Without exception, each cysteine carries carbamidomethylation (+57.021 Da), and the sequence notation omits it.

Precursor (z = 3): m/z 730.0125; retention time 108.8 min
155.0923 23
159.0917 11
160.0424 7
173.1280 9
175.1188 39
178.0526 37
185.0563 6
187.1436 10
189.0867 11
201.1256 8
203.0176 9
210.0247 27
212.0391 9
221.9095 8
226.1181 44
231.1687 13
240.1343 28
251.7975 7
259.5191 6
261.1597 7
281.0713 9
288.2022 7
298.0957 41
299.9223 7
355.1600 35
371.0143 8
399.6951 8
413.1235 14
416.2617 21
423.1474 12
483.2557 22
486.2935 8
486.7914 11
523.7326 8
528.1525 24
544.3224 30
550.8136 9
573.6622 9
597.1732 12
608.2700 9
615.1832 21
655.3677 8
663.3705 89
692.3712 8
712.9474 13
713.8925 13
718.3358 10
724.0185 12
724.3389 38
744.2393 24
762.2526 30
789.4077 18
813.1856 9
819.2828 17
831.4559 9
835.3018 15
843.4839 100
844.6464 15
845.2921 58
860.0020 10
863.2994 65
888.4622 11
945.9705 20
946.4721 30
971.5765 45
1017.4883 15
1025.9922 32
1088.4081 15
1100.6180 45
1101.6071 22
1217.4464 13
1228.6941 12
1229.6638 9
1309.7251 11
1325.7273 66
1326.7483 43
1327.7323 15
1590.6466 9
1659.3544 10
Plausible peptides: {"HCDDSFTPQEKLWQQLR": 0.99}
Mods: only the fixed ones
Molecular formula: C95H142N28O30S
Mass error: -0.5 ppm
Backbone bonds with an ion: 15 of 16
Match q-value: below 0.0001
Protein: Oxygen-dependent coproporphyrinogen-III oxidase, mitochondrial (CPOX, P36551)
Residues: 372-388
Precursor neutral mass: 2187.016 Da
What each peak is: 159.0917 immonium W, 175.1188 y1+, 226.1181 int(PQ), 288.2022 y2+, 298.0957 b2+, 355.1600 int(PQE), 413.1235 b3+, 416.2617 y3+, 423.1474 b7-H2O++, 483.2557 int(PQEK), 486.2935 y7++, 528.1525 b4+, 544.3224 y4+, 550.8136 y8++, 597.1732 b5-H2O+, 615.1832 b5+, 663.3705 y10++, 713.8925 y11++, 724.0185 parent-H2O+++, 724.3389 parent-NH3+++, 744.2393 b6-H2O+, 762.2526 b6+, 835.3018 a7+, 843.4839 y6+, 845.2921 b7-H2O+, 863.2994 b7+, 888.4622 y14++, 945.9705 y15++, 946.4721 y15++ 13C, 971.5765 y7+, 1025.9922 y16++, 1088.4081 b9+, 1100.6180 y8+, 1217.4464 b10+, 1228.6941 y9+, 1325.7273 y10+

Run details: Species in the dataset: Homo sapiens and Mus musculus. Proteolysis: trypsin. Mass spectrometer: Q Exactive.